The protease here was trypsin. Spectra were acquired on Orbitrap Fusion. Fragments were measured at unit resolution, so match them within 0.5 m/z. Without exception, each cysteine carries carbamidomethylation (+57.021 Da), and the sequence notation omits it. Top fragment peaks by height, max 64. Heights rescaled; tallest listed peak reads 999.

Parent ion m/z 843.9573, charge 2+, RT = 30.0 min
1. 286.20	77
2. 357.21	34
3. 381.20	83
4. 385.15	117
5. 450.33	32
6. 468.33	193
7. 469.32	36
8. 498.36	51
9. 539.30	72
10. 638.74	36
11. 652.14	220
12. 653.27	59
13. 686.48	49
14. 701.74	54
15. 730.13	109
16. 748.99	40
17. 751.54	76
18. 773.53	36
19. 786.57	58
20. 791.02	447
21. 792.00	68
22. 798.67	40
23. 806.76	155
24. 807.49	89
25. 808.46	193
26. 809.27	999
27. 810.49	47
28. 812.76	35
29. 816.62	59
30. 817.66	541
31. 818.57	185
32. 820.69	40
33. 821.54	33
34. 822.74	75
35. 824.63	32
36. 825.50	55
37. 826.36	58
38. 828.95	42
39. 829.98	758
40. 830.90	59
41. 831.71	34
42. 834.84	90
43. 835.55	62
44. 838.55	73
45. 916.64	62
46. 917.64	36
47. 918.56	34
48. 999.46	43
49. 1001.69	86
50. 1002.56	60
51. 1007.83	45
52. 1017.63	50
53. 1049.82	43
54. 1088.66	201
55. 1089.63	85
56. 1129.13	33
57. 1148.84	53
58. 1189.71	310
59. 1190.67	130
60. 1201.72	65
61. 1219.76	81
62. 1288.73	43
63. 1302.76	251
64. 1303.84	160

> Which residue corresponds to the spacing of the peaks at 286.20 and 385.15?
The interval measures 98.95 and matches valine (V), residue mass 99.07.

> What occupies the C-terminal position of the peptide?
K, lysine.

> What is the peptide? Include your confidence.
DLGVITSYSVIASPHK
Estimated confidence: 99%
Alternative assignments: none

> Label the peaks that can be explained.
b3 at 286.20; a4 at 357.21; y3 at 381.20; b4 at 385.15; y4-H2O at 450.33; y4 at 468.33; y4 iso1 at 469.32; b5 at 498.36; y5 at 539.30; y12^2 at 652.14; b7 at 686.48; y14^2 at 730.13; y7 at 751.54; y15^2 at 786.57; p-H2O^2 at 834.84; y8 at 838.55; y9 at 1001.69; y9 iso1 at 1002.56; b10-H2O at 1017.63; y10 at 1088.66; y10 iso1 at 1089.63; y11 at 1189.71; y11 iso1 at 1190.67; b12-H2O at 1201.72; b12 at 1219.76; b13-H2O at 1288.73; y12 at 1302.76; y12 iso1 at 1303.84